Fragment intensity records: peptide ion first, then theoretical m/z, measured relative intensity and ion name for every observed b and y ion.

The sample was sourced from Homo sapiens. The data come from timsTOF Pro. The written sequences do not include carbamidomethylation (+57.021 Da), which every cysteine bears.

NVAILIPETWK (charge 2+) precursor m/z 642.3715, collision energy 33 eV
214.119	145	b2
285.156	236	b3
333.192	136	y2
398.240	124	b4
434.240	187	y3
511.324	92	b5
563.282	47	y4
624.408	27	b6
660.335	999	y5
773.419	403	y6
886.503	491	y7
999.587	218	y8
1070.625	418	y9
1169.693	13	y10

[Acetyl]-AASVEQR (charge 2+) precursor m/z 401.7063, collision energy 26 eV
272.124	218	b3
303.178	296	y2
432.220	117	y3
531.289	299	y4
618.321	999	y5
628.294	215	b6
689.358	409	y6

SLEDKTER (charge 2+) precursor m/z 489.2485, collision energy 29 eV
405.209	789	y3
445.193	571	b4
533.304	999	y4
648.331	831	y5
777.374	839	y6
890.458	546	y7

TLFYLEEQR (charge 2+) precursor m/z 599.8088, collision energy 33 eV
215.139	532	b2
303.178	205	y2
432.220	274	y3
561.263	999	y4
674.347	758	y5
837.410	288	y6
984.479	354	y7
1097.563	202	y8

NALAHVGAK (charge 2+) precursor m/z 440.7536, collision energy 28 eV
299.171	999	b3
374.240	342	y4
511.299	468	y5
582.336	603	y6
606.336	459	b6
695.420	864	y7
766.457	531	y8

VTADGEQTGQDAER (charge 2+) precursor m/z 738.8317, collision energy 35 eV
387.187	283	b4
490.226	537	y4
573.251	383	b6
618.284	378	y5
675.306	393	y6
701.310	999	b7
776.353	333	y7
802.358	268	b8
904.412	333	y8
1033.454	104	y9
1090.476	492	y10
1205.503	577	y11
1276.540	447	y12

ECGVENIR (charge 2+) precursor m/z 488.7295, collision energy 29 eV
288.203	150	y2
290.081	189	b2
347.102	150	b3
402.246	185	y3
446.170	159	b4
531.289	550	y4
630.357	197	y5
687.378	999	y6
689.256	152	b6
847.409	177	y7

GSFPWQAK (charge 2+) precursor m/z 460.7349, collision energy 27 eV
346.208	421	y3
389.182	225	b4
532.288	650	y4
629.341	999	y5
776.409	374	y6
863.441	180	y7

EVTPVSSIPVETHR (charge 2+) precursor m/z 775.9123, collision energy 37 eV
229.118	200	b2
312.178	235	y2
330.166	288	b3
413.226	220	y3
427.219	134	b4
526.287	183	b5
542.268	315	y4
613.319	144	b6
641.337	107	y5
700.351	147	b7
738.389	999	y6
813.435	66	b8
851.473	178	y7
910.488	120	b9
938.505	56	y8
1009.556	139	b10
1025.537	205	y9
1124.606	54	y10
1221.659	205	y11
1322.706	154	y12

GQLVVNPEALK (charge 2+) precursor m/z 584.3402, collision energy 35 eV
260.197	388	y2
299.171	573	b3
331.234	470	y3
398.240	355	b4
557.329	748	y5
671.372	742	y6
770.441	999	y7
869.509	759	y8
982.593	792	y9